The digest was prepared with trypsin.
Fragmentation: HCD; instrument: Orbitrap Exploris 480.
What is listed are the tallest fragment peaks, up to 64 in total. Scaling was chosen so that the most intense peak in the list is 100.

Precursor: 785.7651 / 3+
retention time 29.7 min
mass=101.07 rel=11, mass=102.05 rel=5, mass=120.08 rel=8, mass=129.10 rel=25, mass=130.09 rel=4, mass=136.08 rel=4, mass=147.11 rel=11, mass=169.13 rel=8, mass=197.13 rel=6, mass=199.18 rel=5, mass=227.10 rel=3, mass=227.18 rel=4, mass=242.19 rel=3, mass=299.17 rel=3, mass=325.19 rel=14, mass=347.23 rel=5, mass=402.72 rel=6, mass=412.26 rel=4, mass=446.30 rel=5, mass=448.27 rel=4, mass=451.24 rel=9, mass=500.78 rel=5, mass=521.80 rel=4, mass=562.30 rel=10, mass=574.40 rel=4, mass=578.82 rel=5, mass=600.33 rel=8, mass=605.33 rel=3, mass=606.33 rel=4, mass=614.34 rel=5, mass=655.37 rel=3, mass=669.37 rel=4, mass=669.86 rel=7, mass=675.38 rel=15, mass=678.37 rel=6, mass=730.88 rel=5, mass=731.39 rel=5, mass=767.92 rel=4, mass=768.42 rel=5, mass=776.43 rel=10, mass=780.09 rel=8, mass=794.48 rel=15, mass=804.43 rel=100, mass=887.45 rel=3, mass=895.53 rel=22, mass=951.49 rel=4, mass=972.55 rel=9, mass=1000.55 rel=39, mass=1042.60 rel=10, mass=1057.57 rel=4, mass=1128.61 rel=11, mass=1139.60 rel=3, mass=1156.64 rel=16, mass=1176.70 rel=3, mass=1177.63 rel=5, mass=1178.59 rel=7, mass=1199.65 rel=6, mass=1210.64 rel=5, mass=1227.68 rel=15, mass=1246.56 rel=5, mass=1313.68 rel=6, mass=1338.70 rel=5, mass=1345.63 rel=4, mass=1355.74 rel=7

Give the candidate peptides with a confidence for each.
RIYELEPVQANFTGYKVTVK
ID confidence: 99%
Other contenders: -

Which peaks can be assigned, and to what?
  804.43 b6
  1000.55 b8
  129.10 y1-H2O
  895.53 y8
  1156.64 y10
  675.38 b5
  794.48 y7
  1227.68 y11
  325.19 internal PVQ
  1128.61 b9
  147.11 y1
  101.07 imm(Q)
  776.43 y14++
  1042.60 y9
  562.30 b4
  972.55 a8
  451.24 b7++
  169.13 internal PV-CO
  600.33 b10++
  120.08 imm(F)
  780.09 precursor-NH3+++
  1355.74 y12
  669.86 y12-NH3++
  402.72 b6++
  1199.65 b10
  678.37 y12++
  197.13 internal PV
  1313.68 b11
  1338.70 y12-NH3
  614.34 y11++
  578.82 y10++
  500.78 b8++
  347.23 y3
  768.42 y14-NH3++ isotope
  102.05 imm(E)
  730.88 b12++
  446.30 y4
  1210.64 y11-NH3
  448.27 y8++
  521.80 y9++
  767.92 y14-NH3++
  669.37 y12-H2O++
  130.09 y1-NH3
  136.08 imm(Y)
  574.40 y5
  227.10 internal EP
  299.17 internal VQA